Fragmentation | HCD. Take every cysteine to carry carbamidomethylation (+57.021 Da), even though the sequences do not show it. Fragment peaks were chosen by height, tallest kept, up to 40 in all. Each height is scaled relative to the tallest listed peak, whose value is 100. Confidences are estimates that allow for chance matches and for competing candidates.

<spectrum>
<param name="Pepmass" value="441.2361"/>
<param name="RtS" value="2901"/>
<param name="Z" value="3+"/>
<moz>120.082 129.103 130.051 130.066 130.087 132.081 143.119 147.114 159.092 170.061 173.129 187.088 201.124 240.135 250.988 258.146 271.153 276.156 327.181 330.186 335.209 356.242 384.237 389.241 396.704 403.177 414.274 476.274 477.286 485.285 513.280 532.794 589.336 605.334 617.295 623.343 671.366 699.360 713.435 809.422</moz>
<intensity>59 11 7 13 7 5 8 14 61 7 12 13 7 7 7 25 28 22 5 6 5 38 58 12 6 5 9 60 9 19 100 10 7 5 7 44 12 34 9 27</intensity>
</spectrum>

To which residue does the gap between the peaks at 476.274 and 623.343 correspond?
With a residue mass of 147.068, phenylalanine (F) matches the gap of 147.069.

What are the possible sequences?
RNIEWFSIEK - almost certain

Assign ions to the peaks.
120.08 F immonium; 129.10 y(1)-H2O; 130.09 y(1)-NH3; 147.11 y(1); 159.09 W immonium; 173.13 int SI-CO; 201.12 int SI; 258.15 y(2)-H2O; 271.15 b(2); 276.16 y(2); 356.24 a(3); 384.24 b(3); 389.24 y(3); 396.70 y(6)-NH3 2+; 476.27 y(4); 485.29 a(4); 513.28 b(4); 605.33 y(5)-H2O; 623.34 y(5); 671.37 a(5); 699.36 b(5); 809.42 y(6)

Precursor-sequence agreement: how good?
By calculation the m/z is 441.2348, which means an error of +2.9 ppm.

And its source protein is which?
m7GpppN-mRNA hydrolase (DCP2, Q8IU60), residues 195 to 204.

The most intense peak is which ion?
Identity of m/z 513.280: b(4) - the first 4 residues (RNIE), charge 1+.